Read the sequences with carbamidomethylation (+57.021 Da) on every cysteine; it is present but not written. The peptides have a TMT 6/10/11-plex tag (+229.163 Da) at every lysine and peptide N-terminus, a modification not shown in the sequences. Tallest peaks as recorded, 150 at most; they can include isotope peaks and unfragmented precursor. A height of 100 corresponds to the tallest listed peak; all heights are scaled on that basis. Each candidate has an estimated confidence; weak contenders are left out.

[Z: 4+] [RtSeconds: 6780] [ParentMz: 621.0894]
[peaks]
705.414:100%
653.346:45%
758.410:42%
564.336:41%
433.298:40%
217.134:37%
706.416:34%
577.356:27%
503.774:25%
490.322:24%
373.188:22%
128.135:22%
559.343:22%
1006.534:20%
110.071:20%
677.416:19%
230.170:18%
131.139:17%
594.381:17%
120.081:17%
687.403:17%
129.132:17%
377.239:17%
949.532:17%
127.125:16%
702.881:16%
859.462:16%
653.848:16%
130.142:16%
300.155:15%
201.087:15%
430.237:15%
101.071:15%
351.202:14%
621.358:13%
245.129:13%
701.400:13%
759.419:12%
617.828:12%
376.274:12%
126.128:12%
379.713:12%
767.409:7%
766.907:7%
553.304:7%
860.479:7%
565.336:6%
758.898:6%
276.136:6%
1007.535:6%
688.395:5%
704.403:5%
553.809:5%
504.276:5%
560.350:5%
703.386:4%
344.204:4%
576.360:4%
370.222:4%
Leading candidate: FLSQPFQVAEVFTGHMGK (99%)
Elemental formula: C110[13C]8H179N25[15N]2O29S; Mass error: -0.3 ppm; Protein match: ATP synthase F(1) complex catalytic subunit beta, mitochondrial (Atp5f1b, P56480); Organism: Mus musculus
Fragment assignments: 101.071 immonium Q, 110.071 immonium H, 120.081 immonium F, 126.128 tag reporter, 127.125 tag reporter, 128.135 tag reporter, 129.132 tag reporter, 130.142 tag reporter, 131.139 tag reporter, 201.087 int(AE), 217.134 int(PF-CO), 230.170 cleaved tag, 245.129 int(PF), 276.136 int(FQ), 300.155 int(VAE), 351.202 y4++, 373.188 int(QPF), 376.274 y1, 377.239 b1, 379.713 y5++, 430.237 y6++, 433.298 y2, 490.322 b2, 503.774 y7++, 504.276 y7++ M+1, 553.304 y8++, 553.809 y8++ M+1, 559.343 b3-H2O, 560.350 b3-H2O M+1, 564.336 y3, 565.336 y3 M+1, 577.356 b3, 617.828 y9++, 653.346 y10++, 653.848 y10++ M+1, 677.416 a4, 687.403 b4-H2O, 688.395 b4-NH3, 701.400 y4, 702.881 y11++, 703.386 y11++ M+1, 705.414 b4, 706.416 b4 M+1, 758.410 y5, 759.419 y5 M+1, 766.907 y12++, 767.409 y12++ M+1, 859.462 y6, 949.532 b6, 1006.534 y7, 1007.535 y7 M+1

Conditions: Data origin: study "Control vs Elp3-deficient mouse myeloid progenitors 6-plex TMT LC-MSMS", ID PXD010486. The sample was taken from Mus musculus. Sample conditions: material: bone marrow myeloid progenitor cells (Lineage- Sca1- Kit+); genotypes mixed: control (Elp3 floxed) and Elp3-deficient (Elp3 floxed vav-iCre), 3 each. Proteolytic enzyme: trypsin. MS used: Q Exactive.